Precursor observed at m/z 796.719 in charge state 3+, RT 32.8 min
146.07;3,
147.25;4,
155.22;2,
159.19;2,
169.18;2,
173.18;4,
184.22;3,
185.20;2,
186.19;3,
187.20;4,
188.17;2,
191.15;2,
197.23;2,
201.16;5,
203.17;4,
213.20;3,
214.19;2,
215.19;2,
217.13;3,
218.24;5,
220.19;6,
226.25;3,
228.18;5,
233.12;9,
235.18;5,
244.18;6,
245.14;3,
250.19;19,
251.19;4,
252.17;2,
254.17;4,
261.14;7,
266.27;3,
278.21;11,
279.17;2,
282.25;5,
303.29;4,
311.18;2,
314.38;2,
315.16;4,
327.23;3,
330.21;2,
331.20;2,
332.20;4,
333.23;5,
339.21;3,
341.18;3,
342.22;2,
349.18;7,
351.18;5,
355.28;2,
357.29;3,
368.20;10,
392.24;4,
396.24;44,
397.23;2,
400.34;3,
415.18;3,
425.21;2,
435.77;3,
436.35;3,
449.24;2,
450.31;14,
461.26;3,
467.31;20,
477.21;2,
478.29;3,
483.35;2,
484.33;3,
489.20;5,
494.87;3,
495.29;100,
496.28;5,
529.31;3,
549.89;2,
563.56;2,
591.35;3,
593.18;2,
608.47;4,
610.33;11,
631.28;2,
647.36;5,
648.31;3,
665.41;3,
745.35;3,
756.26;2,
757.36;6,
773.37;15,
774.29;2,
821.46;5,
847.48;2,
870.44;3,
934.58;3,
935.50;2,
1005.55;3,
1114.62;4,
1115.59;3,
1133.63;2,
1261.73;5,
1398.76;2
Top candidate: NYAATIDQLHQQASSLGEQDAK, 99%
Modified residues: none; Formula: C100H158N30O38; Bonds covered: 12 of 21; Residues the ladder does not order: N1-Y2, A4-L9, A13-S14, S15-L16, G17-E18
Ion assignments:
mz,ion
147.25,y1
201.16,y2-NH3
218.24,y2
250.19,a2
278.21,b2
331.20,b3-H2O
332.20,b3-NH3
333.23,y3
349.18,b3
461.26,y4
467.31,y13+++
647.36,y6
648.31,y6 13C
847.48,y8
1005.55,y10
1133.63,y11
1261.73,y12
1398.76,y13

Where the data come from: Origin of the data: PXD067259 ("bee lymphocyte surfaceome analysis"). Sample source (organism): Apis mellifera. Conditions of this sample: material: hemocytes; extract: cell-surface tryptic shaving peptides. Proteolytic enzyme: trypsin. The spectra come from Orbitrap Exploris 240, and fragmentation was by HCD. Fragment tolerance: 0.5 m/z.